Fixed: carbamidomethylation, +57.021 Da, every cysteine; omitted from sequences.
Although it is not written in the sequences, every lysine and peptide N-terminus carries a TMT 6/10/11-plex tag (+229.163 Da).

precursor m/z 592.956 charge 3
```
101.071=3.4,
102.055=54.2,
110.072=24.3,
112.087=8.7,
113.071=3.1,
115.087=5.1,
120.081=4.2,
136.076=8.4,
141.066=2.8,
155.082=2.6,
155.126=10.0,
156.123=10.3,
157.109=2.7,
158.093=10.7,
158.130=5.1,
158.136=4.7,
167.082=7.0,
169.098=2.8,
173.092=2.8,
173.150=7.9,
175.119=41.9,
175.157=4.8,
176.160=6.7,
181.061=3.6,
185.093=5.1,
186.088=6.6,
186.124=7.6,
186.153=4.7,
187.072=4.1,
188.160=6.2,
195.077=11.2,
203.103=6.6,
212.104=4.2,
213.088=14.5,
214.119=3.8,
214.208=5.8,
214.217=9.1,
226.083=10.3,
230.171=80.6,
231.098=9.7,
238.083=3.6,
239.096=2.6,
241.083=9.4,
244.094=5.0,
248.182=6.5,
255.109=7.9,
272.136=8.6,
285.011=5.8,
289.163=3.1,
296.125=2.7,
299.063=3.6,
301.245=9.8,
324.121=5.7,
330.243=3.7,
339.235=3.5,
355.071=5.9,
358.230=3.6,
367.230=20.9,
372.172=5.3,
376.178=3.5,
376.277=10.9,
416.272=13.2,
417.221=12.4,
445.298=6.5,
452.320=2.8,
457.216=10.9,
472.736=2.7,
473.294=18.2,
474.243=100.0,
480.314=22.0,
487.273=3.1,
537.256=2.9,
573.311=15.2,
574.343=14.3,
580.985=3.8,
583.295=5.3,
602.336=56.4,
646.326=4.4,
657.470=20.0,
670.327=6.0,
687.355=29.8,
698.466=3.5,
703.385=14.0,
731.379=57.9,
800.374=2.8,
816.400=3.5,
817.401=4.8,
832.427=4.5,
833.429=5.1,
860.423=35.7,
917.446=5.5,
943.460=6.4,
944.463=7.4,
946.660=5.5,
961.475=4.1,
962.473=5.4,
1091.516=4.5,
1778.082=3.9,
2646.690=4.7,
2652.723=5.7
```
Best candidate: VSGEEETENVGGANR
Match probability: 99%
Molecular formula: C68[13C]4H118N21[15N]O30 | Theoretical neutral mass: 1775.8489 Da | Protein match: BLOC-1-related complex subunit 6 (BORCS6, Q96GS4)
Ion assignments: 474.243 is y(5); 230.171 is intact tag; 731.379 is b(5); 602.336 is b(4); 102.055 is imm(E); 175.119 is y(1); 860.423 is b(6); 687.355 is y(7); 473.294 is b(3); 573.311 is y(6); 213.088 is internal ET-H2O; 574.343 is a(4); 703.385 is a(5); 416.272 is b(2); 417.221 is y(4); 457.216 is y(5)-NH3; 158.093 is y(1)-NH3; 226.083 is internal EN-H2O; 301.245 is a(1); 231.098 is internal ET; 112.087 is imm(R-NH3); 272.136 is y(2)-NH3; 186.124 is internal NV-CO; 944.463 is b(7)-H2O isotope; 203.103 is internal ET-CO; 186.088 is internal AN; 445.298 is a(3); 943.460 is b(7)-H2O; 670.327 is y(7)-NH3; 917.446 is y(9); 244.094 is internal EN; 832.427 is a(6); 187.072 is internal GE; 961.475 is b(7); 214.119 is internal NV; 816.400 is y(8); 289.163 is y(2); 157.109 is y(1)-H2O

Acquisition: organism=Homo sapiens. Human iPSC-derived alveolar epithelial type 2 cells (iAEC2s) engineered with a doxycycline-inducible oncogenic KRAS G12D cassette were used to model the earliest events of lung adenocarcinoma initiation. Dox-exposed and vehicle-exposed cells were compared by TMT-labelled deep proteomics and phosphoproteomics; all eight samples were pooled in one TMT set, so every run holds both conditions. For digestion, trypsin was used. Acquisition instrument: Q Exactive HF-X. Charge deconvolution was applied to those fragments whose charge was readable.